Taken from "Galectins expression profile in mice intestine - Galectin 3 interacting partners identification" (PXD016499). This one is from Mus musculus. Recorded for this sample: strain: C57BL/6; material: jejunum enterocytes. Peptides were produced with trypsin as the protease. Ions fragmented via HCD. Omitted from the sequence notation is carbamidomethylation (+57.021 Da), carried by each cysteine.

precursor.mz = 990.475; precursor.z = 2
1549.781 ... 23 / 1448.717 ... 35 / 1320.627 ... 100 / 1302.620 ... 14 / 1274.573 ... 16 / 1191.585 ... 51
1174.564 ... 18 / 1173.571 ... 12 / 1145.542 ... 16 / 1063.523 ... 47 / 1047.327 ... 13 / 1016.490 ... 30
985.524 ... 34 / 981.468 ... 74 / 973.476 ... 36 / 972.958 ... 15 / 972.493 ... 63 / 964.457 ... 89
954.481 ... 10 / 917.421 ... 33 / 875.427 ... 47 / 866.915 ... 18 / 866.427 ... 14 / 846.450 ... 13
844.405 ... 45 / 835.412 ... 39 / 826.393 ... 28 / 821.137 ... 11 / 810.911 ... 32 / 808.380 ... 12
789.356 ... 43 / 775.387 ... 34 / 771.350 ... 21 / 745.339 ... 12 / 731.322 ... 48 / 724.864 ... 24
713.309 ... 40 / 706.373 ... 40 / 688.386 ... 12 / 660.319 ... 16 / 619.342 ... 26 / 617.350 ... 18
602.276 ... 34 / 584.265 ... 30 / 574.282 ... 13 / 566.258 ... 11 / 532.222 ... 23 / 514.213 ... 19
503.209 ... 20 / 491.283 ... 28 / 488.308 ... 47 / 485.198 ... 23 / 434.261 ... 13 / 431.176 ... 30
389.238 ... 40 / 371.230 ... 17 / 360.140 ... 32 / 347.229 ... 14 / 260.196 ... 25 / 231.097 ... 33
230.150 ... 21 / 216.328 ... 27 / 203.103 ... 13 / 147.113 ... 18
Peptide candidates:
1) TEEATKEQVEESGAGSSLK (99%)
Modifications: none
Formula: C80H134N22O36
Calculated mass: 1978.9331 Da
Matched intensity: 64%
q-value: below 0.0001
Observed mass: 1978.935 Da
Residues the ladder does not order: T1-E2, G13-A14
Peak labels: 147.113 y1, 260.196 y2, 347.229 y3, 434.261 y4, 491.283 y5, 619.342 y7, 706.373 y8, 835.412 y9, 964.457 y10, 1063.523 y11, 1191.585 y12, 1320.627 y13, 1448.717 y14, 724.864 y14++, 1549.781 y15, 775.387 y15++, 810.911 y16++, 875.427 y17++, 231.097 b2, 360.140 b3, 431.176 b4, 532.222 b5, 660.319 b6, 789.356 b7, 917.421 b8, 1016.490 b9, 1274.573 b11, 745.339 b14++, 1173.571 y12-H2O, 1174.564 y12-NH3, 1302.620 y13-H2O, 866.427 y17-H2O++, 866.915 y17-NH3++, 514.213 b5-H2O, 771.350 b7-H2O, 203.103 a2, 981.468 precursor-H2O++, 230.150 int(TK)